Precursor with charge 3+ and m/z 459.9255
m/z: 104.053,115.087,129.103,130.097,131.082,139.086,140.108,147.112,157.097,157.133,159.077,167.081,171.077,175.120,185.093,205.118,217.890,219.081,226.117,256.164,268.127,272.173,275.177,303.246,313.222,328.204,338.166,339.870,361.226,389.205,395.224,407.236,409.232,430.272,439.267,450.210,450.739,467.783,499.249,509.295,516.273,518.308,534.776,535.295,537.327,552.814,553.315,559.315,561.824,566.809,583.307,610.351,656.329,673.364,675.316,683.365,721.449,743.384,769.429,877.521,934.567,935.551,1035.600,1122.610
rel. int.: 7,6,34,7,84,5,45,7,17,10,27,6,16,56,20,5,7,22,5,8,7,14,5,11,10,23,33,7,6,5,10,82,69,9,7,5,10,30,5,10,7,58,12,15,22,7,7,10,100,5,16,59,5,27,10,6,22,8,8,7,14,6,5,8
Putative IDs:
* SAPSTGGVK(+56.03)KPHR (confidence 0.90)
Chemical formula: C59H100N20O18 | Monoisotopic mass: 1376.7524 Da | Cleavages seen: 8 of 12 | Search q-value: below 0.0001 | Organism: Homo sapiens | Stretches of unproven order: S1-A2, G6-V8, P11-H12
Annotated peaks:
175.120: y1+
409.232: y3+
205.118: y3++
537.327: y4+
721.449: y5+
361.226: y5++
934.567: y8+
467.783: y8++
1035.600: y9+
518.308: y9++
561.824: y10++
610.351: y11++
407.236: y11+++
159.077: b2+
552.814: y10-H2O++
553.315: y10-NH3++
131.082: a2+
129.103: internal GV-CO
157.097: internal GV
167.081: internal PS-H2O
185.093: internal PS
313.222: internal K(+56.03)K
499.249: internal PSTGGV

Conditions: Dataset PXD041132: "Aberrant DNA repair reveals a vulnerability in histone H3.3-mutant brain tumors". Sample from Homo sapiens. Peptides were produced with trypsin as the protease. These are HCD spectra acquired on Q Exactive HF.